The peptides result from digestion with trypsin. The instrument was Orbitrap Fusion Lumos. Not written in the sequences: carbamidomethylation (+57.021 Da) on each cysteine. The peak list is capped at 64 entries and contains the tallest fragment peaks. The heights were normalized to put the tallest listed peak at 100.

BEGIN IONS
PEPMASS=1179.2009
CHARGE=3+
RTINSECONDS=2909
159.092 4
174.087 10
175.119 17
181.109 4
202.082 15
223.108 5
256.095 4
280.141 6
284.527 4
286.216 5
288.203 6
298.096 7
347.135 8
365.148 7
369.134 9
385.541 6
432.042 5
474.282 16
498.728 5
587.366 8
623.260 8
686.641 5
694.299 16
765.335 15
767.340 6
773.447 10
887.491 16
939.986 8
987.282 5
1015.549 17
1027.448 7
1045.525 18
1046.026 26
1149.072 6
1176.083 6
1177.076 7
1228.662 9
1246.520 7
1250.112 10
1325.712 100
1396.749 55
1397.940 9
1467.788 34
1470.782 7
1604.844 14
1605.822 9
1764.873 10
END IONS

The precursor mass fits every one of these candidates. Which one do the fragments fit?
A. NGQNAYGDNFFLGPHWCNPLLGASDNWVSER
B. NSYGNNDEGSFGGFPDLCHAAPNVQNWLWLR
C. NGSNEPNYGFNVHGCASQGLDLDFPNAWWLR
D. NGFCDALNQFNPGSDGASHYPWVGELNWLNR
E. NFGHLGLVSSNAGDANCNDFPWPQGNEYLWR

Choice B (NSYGNNDEGSFGGFPDLCHAAPNVQNWLWLR). b and y ions matched in the spectrum: 1 for A, 17 for B, 3 for C, 1 for D and 2 for E.

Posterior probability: 99%
Annotation: 175.12 -> y1, 288.20 -> y2, 474.28 -> y3, 587.37 -> y4, 773.45 -> y5, 887.49 -> y6, 1015.55 -> y7, 1228.66 -> y9, 1325.71 -> y10, 1396.75 -> y11, 1467.79 -> y12, 1604.84 -> y13, 1764.87 -> y14, 1045.53 -> y17^2, 1176.08 -> y20^2, 202.08 -> b2, 365.15 -> b3, 347.14 -> b3-H2O, 174.09 -> a2, 280.14 -> int(HAA), 298.10 -> int(CH), 369.13 -> int(CHA), 623.26 -> int(PDLCH), 694.30 -> int(PDLCHA), 159.09 -> Imm-W, 1046.03 -> y17^2 13C